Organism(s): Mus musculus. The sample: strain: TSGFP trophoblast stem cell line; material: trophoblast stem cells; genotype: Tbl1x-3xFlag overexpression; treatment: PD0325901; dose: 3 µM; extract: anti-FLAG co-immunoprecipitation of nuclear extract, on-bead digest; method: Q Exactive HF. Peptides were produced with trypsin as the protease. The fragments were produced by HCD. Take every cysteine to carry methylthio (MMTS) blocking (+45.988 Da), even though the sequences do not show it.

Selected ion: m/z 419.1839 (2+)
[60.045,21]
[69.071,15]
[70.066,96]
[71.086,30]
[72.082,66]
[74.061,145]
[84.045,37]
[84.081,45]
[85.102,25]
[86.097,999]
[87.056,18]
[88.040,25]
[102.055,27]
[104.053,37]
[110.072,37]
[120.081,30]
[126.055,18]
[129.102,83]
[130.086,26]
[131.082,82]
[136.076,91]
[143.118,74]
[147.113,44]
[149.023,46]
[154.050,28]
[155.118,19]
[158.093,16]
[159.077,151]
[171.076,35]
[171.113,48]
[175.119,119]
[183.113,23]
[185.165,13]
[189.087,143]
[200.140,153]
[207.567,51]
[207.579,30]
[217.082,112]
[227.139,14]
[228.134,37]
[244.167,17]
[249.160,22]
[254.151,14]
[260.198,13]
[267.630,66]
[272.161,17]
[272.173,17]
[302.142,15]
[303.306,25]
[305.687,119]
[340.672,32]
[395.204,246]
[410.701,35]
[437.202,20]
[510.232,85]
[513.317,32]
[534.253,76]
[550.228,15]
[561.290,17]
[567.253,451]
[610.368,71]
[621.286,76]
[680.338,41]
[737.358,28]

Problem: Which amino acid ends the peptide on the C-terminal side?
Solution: It is arginine (R).

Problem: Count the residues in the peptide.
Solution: The peptide is 7 residues long.

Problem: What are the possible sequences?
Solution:
1. SESPCLR [90%]

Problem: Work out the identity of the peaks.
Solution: a1 = 60.05, imm(P) = 70.07, imm(E-H2O) = 84.05, imm(L/I) = 86.10, imm(E) = 102.06, y1-NH3 = 158.09, y1 = 175.12, a2 = 189.09, b2 = 217.08, y4++ = 267.63, y5-H2O++ = 302.14, y3 = 437.20, y4 = 534.25, y5 = 621.29

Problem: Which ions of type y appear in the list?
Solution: y1, y3, y4 and y5.

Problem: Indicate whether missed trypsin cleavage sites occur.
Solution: It has none.

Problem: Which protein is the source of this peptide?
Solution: DNA-binding protein SATB2 (Satb2, Q8VI24), residues 5 to 11.